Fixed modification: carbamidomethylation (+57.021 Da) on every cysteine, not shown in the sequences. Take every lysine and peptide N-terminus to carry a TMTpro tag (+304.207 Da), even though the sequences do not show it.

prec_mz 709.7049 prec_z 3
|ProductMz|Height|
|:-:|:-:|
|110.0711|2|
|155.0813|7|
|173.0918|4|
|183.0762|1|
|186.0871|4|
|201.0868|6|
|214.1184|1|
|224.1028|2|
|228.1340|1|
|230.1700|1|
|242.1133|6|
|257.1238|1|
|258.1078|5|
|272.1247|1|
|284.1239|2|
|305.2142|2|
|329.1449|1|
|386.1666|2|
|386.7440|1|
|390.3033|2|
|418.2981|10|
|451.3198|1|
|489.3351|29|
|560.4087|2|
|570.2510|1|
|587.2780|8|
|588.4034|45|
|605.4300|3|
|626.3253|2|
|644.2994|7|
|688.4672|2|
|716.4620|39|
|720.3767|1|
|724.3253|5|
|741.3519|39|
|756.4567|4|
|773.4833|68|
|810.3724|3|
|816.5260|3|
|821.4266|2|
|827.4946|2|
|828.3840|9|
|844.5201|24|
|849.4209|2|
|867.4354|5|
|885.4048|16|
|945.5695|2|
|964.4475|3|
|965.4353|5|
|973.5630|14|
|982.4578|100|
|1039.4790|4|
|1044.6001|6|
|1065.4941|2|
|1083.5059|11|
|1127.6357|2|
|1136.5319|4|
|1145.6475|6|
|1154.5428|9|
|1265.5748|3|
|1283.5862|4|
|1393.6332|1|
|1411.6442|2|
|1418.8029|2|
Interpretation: IAVQGAEATPGSPGPARED (confident, 99%)
Modified residues: only the fixed ones
Monoisotopic mass: 2126.0929 Da
Precursor error: +0.0 ppm
Share of listed intensity explained: 95%
Bonds covered: 14 of 18
Protein match: non-specific serine/threonine protein kinase (Mast3, A0A8I6A5R8)
Species: Rattus norvegicus
Order not fixed by the main ion series: P15-D19
Interpreted peaks: {"int(PG)": 155.0813, "int(AT)": 173.0918, "int(AE-H2O)": 183.0762, "int(QG)": 186.0871, "int(AE)": 201.0868, "int(PGS-H2O)": 224.1028, "int(VQ)": 228.1340, "int(PGS)": 242.1133, "int(QGA)": 257.1238, "int(GAE)": 258.1078, "int(AEA)": 272.1247, "intact tag": 305.2142, "int(GAEA)": 329.1449, "int(QGAE)": 386.1666, "a1+": 390.3033, "b1+": 418.2981, "b2+": 489.3351, "a3+": 560.4087, "y5-NH3+": 570.2510, "y5+": 587.2780, "b3+": 588.4034, "y6+": 644.2994, "a4+": 688.4672, "b4+": 716.4620, "y7-NH3+": 724.3253, "y7+": 741.3519, "b5-NH3+": 756.4567, "b5+": 773.4833, "y8-H2O+": 810.3724, "a6+": 816.5260, "b6-NH3+": 827.4946, "y8+": 828.3840, "b6+": 844.5201, "y9+": 885.4048, "a7+": 945.5695, "y10-H2O+": 964.4475, "y10-NH3+": 965.4353, "b7+": 973.5630, "y10+": 982.4578, "b8+": 1044.6001, "y11-H2O+": 1065.4941, "y11+": 1083.5059, "b9-H2O+": 1127.6357, "y12-H2O+": 1136.5319, "b9+": 1145.6475, "y12+": 1154.5428, "y13-H2O+": 1265.5748, "y13+": 1283.5862, "y15-H2O+": 1393.6332, "y15+": 1411.6442}

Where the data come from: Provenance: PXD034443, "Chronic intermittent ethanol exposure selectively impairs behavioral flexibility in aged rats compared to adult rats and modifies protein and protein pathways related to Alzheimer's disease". Sampled organism(s): Rattus norvegicus. The sample: material: hippocampus; time: young adult (8 weeks old at start); tmt mix: ethanol gavage and water gavage rats; fraction: 17. The peptides result from digestion with trypsin. Instrument for these spectra: Q Exactive HF.